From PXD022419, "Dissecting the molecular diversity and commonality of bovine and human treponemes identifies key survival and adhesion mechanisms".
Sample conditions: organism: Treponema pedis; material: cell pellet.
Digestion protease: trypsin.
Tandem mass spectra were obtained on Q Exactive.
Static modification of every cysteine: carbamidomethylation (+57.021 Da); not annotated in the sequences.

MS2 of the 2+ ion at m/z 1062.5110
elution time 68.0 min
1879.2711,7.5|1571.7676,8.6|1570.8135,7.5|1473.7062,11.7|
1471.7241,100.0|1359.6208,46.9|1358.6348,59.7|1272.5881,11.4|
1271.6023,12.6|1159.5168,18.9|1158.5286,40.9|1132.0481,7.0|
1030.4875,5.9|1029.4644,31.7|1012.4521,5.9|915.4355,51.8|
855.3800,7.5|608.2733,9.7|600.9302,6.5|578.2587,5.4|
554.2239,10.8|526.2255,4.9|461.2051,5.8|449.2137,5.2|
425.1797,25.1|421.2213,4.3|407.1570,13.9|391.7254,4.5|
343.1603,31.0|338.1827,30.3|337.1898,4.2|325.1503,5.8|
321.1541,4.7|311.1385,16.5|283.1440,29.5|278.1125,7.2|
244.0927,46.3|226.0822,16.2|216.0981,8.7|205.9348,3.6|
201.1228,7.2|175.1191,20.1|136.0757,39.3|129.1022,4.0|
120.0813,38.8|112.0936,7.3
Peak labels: 175.1191 -> y1 +R, 338.1827 -> y2 +Y, 915.4355 -> y7, 1158.5286 -> y9 +EN, 1271.6023 -> y10 +I, 1358.6348 -> y11 +S, 1471.7241 -> y12 +L, 311.1385 -> b2 +FY, 425.1797 -> b3 +N, 554.2239 -> b4 +E, 321.1541 -> y2-NH3, 449.2137 -> y3-H2O, 1012.4521 -> y8-NH3, 283.1440 -> a2, 526.2255 -> a4, 201.1228 -> int. LS, 216.0981 -> int. NE-CO, 226.0822 -> int. NE-H2O, 244.0927 -> int. NE, 278.1125 -> int. YN, 325.1503 -> int. NEV-H2O, 343.1603 -> int. NEV, 407.1570 -> int. YNE, 578.2587 -> int. PGFFE, 120.0813 -> F immonium, 136.0757 -> Y immonium
Assignment: FYNEVLSIENPGFFEYR
Assignment confidence: 0.99
Modified residues: none
Precursor mass error: +3.5 ppm
Share of listed intensity explained: 75%
Bonds covered: 10 of 16
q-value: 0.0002